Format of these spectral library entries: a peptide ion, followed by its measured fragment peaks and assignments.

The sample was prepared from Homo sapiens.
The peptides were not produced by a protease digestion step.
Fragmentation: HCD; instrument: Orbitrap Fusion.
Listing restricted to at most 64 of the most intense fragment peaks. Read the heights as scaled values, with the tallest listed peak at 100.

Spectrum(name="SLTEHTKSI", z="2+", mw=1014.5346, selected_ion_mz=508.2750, msms=[(84.081, 9, "imm. K-17"), (86.096, 31, "imm. L/I"), (87.055, 5), (110.071, 17, "imm. H"), (112.087, 10), (115.087, 9), (129.102, 14), (132.102, 7, "y1"), (140.082, 4), (157.108, 14), (158.092, 4), (173.128, 70, "a2"), (173.485, 3), (175.119, 7), (201.124, 17, "b2"), (219.134, 10, "y2"), (226.119, 4), (230.150, 5), (239.114, 6), (240.146, 6), (241.130, 5), (257.161, 6), (259.141, 3), (267.109, 4), (268.141, 6), (347.229, 3, "y3"), (349.198, 5), (350.146, 4, "int. TEH-18"), (368.157, 8, "int. TEH"), (408.217, 9, "y7^2+"), (436.757, 3), (442.727, 4, "b8^2+"), (448.276, 3, "y4"), (449.765, 7), (450.257, 18), (458.770, 100), (469.204, 6, "int. TEHT"), (499.270, 12, "prec-18^2+"), (499.790, 17), (525.278, 5), (533.305, 4), (542.305, 12), (568.273, 3, "b5"), (579.288, 4), (585.335, 9, "y5"), (596.352, 7), (597.299, 5), (613.378, 14), (624.346, 4), (632.372, 9), (641.373, 10), (669.321, 4, "b6"), (684.331, 3), (698.396, 3), (714.375, 3, "y6"), (714.426, 3), (731.440, 4), (742.421, 6), (743.412, 4), (760.431, 6), (797.414, 9, "b7"), (815.425, 20, "y7"), (859.498, 9), (956.551, 4)])
How sure: 99%

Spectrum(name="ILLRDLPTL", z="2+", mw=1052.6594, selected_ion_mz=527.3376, msms=[(84.044, 6), (84.081, 8), (86.096, 100, "imm. L/I"), (101.071, 4), (102.055, 4), (110.071, 5), (120.081, 12), (129.102, 9), (132.102, 26, "y1"), (136.076, 28), (171.113, 7, "int. PT-28"), (173.129, 5), (183.149, 5, "int. LP-28"), (197.129, 6), (199.108, 9, "int. PT"), (199.181, 25, "a2"), (201.087, 7), (201.124, 3), (211.144, 4, "int. LP"), (215.139, 14, "y2-18"), (219.134, 3), (227.176, 18, "b2"), (233.150, 5, "y2"), (243.134, 8), (251.151, 6), (281.150, 9), (312.192, 6, "y3-18"), (330.202, 35, "y3"), (348.742, 7), (352.198, 3), (354.724, 5), (368.193, 6), (385.220, 6, "int. LRD"), (411.267, 9, "b7^2+"), (425.204, 5), (439.280, 3), (452.785, 4, "b8-18^2+"), (461.790, 17, "b8^2+"), (468.271, 7), (496.361, 5, "b4"), (498.303, 8, "int. LLRD"), (498.341, 30), (518.332, 49, "prec-18^2+"), (538.288, 4), (539.403, 7), (562.335, 10), (583.393, 4, "a5"), (611.388, 42, "b5"), (696.406, 4, "y6-18"), (696.477, 25, "a6"), (714.414, 6, "y6"), (724.471, 78, "b6"), (740.467, 7), (772.472, 14), (775.374, 4), (809.488, 11, "y7-18"), (811.503, 13), (823.347, 4), (827.498, 39, "y7"), (878.546, 5), (894.576, 8, "a8"), (904.560, 8, "b8-18"), (922.571, 29, "b8"), (940.582, 12, "y8")])
How sure: 99%

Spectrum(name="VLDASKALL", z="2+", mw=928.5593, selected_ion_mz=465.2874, msms=[(79.712, 3), (84.044, 5), (84.081, 19, "imm. K-17"), (86.096, 100, "imm. L/I"), (101.071, 4), (110.071, 4), (118.086, 4), (120.081, 13), (129.102, 51), (132.102, 14, "y1"), (143.118, 3), (155.118, 3), (157.134, 32), (159.076, 5, "int. AS"), (173.129, 4), (176.107, 3), (185.129, 16), (185.165, 71, "a2"), (187.071, 6, "int. DA"), (187.144, 29), (198.124, 5, "int. SK-18"), (200.140, 5, "int. KA"), (201.124, 3, "int. LD-28"), (213.160, 43, "b2"), (215.139, 9), (216.134, 14, "int. SK"), (221.129, 3), (229.119, 6, "int. LD"), (245.077, 3), (246.181, 7), (269.161, 5, "int. ASK-18"), (287.172, 4, "int. ASK"), (300.156, 4, "int. LDA"), (316.114, 4), (317.219, 4), (328.187, 9, "b3"), (340.198, 3), (358.209, 3, "int. ASKA"), (402.199, 6, "int. DASK"), (406.730, 5), (415.754, 4, "y8^2+"), (444.318, 4, "y4"), (455.225, 12), (456.282, 4, "prec-18^2+"), (471.293, 3), (473.236, 17), (517.211, 3), (526.221, 11), (531.351, 10, "y5"), (558.325, 4), (568.309, 5), (581.738, 4), (586.320, 20), (590.743, 19), (602.388, 11, "y6"), (616.367, 6), (684.357, 3), (685.387, 5, "b7"), (699.404, 6, "y7-18"), (717.414, 92, "y7"), (745.409, 23), (798.472, 14, "b8"), (803.318, 3), (830.498, 11, "y8")])
How sure: 95%
Not ruled out: VLDGTKALL (5%)